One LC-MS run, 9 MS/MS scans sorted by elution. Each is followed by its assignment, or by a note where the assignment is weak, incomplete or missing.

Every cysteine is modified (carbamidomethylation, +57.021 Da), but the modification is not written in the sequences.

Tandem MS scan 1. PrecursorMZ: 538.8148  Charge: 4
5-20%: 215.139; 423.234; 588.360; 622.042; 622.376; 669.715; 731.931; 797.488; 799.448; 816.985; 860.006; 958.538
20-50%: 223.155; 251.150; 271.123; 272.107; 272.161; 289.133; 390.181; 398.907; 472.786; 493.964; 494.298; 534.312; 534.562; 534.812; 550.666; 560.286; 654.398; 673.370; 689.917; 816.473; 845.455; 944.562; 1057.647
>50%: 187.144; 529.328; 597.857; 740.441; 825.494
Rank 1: CKTLGITALHIKLRATGGNK (prob. 0.99)
Modifications: only the fixed ones
Theoretical neutral mass: 2151.2310 Da
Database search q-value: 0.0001
Assigned peaks: [(187.144, "internal TL-CO"), (215.139, "internal TL"), (223.155, "internal LH-CO"), (251.150, "internal LH"), (271.123, "b2-H2O"), (272.107, "b2-NH3"), (272.161, "internal TLG"), (289.133, "b2"), (390.181, "b3"), (398.907, "y11+++"), (423.234, "b8++"), (472.786, "y9++"), (493.964, "y14+++"), (494.298, "y14+++ iso1"), (529.328, "y10++"), (534.312, "precursor-H2O++++"), (534.562, "precursor-NH3++++"), (534.812, "precursor-NH3++++ iso1"), (550.666, "y16+++"), (560.286, "b5"), (588.360, "y17+++"), (597.857, "y11++"), (622.042, "y18+++"), (622.376, "y18+++ iso1"), (654.398, "y12++"), (673.370, "b6"), (689.917, "y13++"), (731.931, "y14-NH3++"), (740.441, "y14++"), (799.448, "y8-NH3"), (816.473, "y8"), (816.985, "y16-NH3++"), (825.494, "y16++"), (845.455, "b8"), (944.562, "y9"), (958.538, "b9"), (1057.647, "y10")]

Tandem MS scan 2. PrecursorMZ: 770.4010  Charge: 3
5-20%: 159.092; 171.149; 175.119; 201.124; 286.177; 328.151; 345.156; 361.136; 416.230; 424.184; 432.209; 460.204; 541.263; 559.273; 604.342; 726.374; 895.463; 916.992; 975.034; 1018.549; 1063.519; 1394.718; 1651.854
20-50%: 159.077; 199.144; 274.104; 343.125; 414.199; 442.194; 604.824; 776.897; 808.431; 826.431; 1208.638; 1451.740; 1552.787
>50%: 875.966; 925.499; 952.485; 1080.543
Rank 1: TGDSVVVVTGWKQGSGFTNTIR (prob. 0.99)
Modifications: none
Theoretical neutral mass: 2308.1812 Da
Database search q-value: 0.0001
Assigned peaks: [(159.077, "b2"), (159.092, "W immonium"), (171.149, "internal VV-CO"), (175.119, "y1"), (199.144, "internal VV"), (201.124, "internal VT"), (274.104, "b3"), (286.177, "internal SVV"), (343.125, "b4-H2O"), (345.156, "internal TGW"), (361.136, "b4"), (432.209, "a5"), (442.194, "b5-H2O"), (460.204, "b5"), (541.263, "b6-H2O"), (559.273, "b6"), (604.342, "y5"), (604.824, "y11++"), (726.374, "y13++"), (776.897, "y14++"), (808.431, "y7"), (826.431, "y15++"), (875.966, "y16++"), (895.463, "y8"), (916.992, "y17-NH3++"), (925.499, "y17++"), (952.485, "y9"), (975.034, "y18++"), (1018.549, "y19++"), (1063.519, "y10-NH3"), (1080.543, "y10"), (1208.638, "y11"), (1394.718, "y12"), (1451.740, "y13"), (1552.787, "y14"), (1651.854, "y15")]

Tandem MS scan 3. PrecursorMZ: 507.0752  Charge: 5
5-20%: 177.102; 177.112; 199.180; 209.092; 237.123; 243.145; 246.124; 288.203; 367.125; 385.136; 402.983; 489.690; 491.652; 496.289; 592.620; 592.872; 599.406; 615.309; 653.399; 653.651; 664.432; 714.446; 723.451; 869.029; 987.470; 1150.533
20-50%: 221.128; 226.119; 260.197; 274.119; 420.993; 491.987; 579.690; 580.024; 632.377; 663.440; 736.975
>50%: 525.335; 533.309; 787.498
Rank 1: EDTGFNMYTFQGRIIKRTILK (prob. 0.90)
Modifications: none
Theoretical neutral mass: 2530.3366 Da
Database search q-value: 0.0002
Assigned peaks: [(260.197, "y2"), (385.136, "b4-H2O"), (491.652, "y12+++"), (491.987, "y12+++ iso1"), (525.335, "y13+++"), (579.690, "y14+++"), (580.024, "y14+++ iso1"), (599.406, "y10++"), (663.440, "y11++"), (736.975, "y12++"), (787.498, "y13++"), (869.029, "y14++")]

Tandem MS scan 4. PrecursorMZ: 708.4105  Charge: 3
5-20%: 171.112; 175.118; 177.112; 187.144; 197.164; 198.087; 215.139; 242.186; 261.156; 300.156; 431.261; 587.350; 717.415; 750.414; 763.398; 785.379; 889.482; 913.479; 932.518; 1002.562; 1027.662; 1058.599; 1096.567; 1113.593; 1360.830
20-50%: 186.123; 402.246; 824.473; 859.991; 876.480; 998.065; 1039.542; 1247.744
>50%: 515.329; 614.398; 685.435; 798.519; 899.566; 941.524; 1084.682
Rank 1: KLYAGTELYGKTLAVLGLGR (prob. 0.99)
Modifications: none
Theoretical neutral mass: 2122.2150 Da
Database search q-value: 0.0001
Assigned peaks: [(171.112, "internal AV"), (175.118, "y1"), (186.123, "internal GK"), (187.144, "internal TL-CO"), (215.139, "internal TL"), (242.186, "b2"), (402.246, "y4"), (515.329, "y5"), (614.398, "y6"), (685.435, "y7"), (763.398, "b7"), (798.519, "y8"), (824.473, "y16++"), (859.991, "y17++"), (876.480, "b8"), (899.566, "y9"), (932.518, "y18-H2O++"), (941.524, "y18++"), (998.065, "y19++"), (1027.662, "y10"), (1039.542, "b9"), (1084.682, "y11"), (1096.567, "b10"), (1247.744, "y12"), (1360.830, "y13")]

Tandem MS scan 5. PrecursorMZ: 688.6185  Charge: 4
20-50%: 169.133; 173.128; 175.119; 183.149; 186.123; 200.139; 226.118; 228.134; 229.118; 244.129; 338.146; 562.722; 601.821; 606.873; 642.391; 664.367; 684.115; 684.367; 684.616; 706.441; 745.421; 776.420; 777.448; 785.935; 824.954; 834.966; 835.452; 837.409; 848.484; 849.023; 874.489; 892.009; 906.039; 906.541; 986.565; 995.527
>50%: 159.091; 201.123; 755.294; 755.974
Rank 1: [Acetyl]-SAHSGGTDWNSVVKALILNRTGALNK (prob. 0.90)
Modifications: acetylation on the N-terminus
Theoretical neutral mass: 2750.4464 Da
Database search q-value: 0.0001
Assigned peaks: [(159.091, "W immonium"), (244.129, "y2-NH3"), (338.146, "b3"), (562.722, "b11-H2O++"), (606.873, "y11++"), (642.391, "y12++"), (684.115, "precursor-H2O++++"), (684.367, "precursor-NH3++++"), (684.616, "precursor-NH3++++ iso1"), (706.441, "y13++"), (755.294, "b8"), (755.974, "y14++"), (849.023, "y16++"), (906.039, "y17++"), (906.541, "y17++ iso1"), (986.565, "y9")]

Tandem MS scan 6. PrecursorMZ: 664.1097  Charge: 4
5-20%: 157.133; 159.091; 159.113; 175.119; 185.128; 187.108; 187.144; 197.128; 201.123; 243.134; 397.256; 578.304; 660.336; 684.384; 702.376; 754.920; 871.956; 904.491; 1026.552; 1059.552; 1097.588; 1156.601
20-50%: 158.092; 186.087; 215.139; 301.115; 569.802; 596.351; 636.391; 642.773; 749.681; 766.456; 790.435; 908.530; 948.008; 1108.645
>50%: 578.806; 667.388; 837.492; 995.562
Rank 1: NADLMWKQSVLTSAISAAVAAQHLK (prob. 0.90)
Modifications: none
Theoretical neutral mass: 2652.4058 Da
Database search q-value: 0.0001
Assigned peaks: [(157.133, "internal AI-CO"), (158.092, "a2"), (159.091, "W immonium"), (159.113, "internal SV-CO"), (185.128, "internal AI"), (186.087, "b2"), (187.108, "internal SV"), (187.144, "internal LT-CO"), (197.128, "internal LT-H2O"), (201.123, "internal IS"), (215.139, "internal LT"), (301.115, "b3"), (397.256, "y3"), (596.351, "y5"), (667.388, "y6"), (684.384, "y14++"), (766.456, "y7"), (837.492, "y8"), (908.530, "y9"), (995.562, "y10"), (1108.645, "y11")]

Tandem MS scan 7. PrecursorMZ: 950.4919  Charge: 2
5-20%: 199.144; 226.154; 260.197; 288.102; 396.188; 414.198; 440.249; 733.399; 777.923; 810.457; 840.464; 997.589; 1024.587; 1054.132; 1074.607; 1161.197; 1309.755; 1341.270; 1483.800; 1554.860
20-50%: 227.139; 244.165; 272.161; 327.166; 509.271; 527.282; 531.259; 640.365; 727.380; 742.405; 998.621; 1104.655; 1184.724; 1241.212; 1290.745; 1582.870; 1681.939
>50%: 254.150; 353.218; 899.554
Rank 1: [Acetyl]-MNADGPVVNVHVLFFAK (prob. 0.55)
Assigned peaks: [(288.102, "b2"), (1074.607, "y9")]

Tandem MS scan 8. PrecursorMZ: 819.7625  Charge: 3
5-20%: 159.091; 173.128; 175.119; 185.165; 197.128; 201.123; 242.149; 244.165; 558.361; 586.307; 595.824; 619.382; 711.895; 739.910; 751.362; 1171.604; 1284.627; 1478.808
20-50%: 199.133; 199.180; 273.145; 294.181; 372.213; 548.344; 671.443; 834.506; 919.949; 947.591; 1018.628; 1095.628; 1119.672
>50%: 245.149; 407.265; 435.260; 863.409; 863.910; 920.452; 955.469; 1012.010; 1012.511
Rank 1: [Gln->pyro-Glu]-QPLILALSHTNDYASFIRCVR (prob. 0.90)
Modifications: cyclisation to pyroglutamate on the N-terminus
Theoretical neutral mass: 2456.2634 Da
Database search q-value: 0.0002
Assigned peaks: [(175.119, "y1"), (294.181, "a3"), (407.265, "a4"), (435.260, "b4"), (548.344, "b5"), (586.307, "y9++"), (619.382, "b6"), (751.362, "y12++"), (863.409, "y14++"), (863.910, "y14++ iso1"), (919.949, "y15++"), (920.452, "y15++ iso1"), (955.469, "y16++"), (1012.010, "y17++"), (1012.511, "y17++ iso1"), (1171.604, "y9")]

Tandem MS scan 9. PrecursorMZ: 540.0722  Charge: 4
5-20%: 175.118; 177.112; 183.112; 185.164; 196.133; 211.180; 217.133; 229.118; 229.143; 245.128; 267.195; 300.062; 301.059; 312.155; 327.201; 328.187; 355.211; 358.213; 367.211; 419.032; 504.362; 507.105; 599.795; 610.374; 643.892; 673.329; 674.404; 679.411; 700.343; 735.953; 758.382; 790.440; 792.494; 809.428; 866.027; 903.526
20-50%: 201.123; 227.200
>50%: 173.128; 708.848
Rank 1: EVTPFLLAAIAKITEGRSLK (prob. 0.90)
Modifications: none
Theoretical neutral mass: 2156.2569 Da
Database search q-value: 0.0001
Assigned peaks: [(201.123, "a2"), (229.118, "b2"), (312.155, "b3-H2O"), (327.201, "internal AAIA"), (358.213, "internal PFL"), (643.892, "y12++"), (679.411, "y13++"), (735.953, "y14++"), (790.440, "y7"), (792.494, "y15++"), (866.027, "y16++"), (903.526, "y8")]

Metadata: Species: Drosophila melanogaster. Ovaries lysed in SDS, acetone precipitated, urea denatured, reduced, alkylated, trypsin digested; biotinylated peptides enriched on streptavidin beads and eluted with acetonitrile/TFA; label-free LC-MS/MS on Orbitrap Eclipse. The sample: material: ovary; genotype: transgenic Zucchini-TurboID; treatment: bait: Zucchini-TurboID; extract: streptavidin-enriched biotinylated peptides. Proteins were subjected to digestion with trypsin. Spectra from Orbitrap Eclipse, fragmentation method HCD.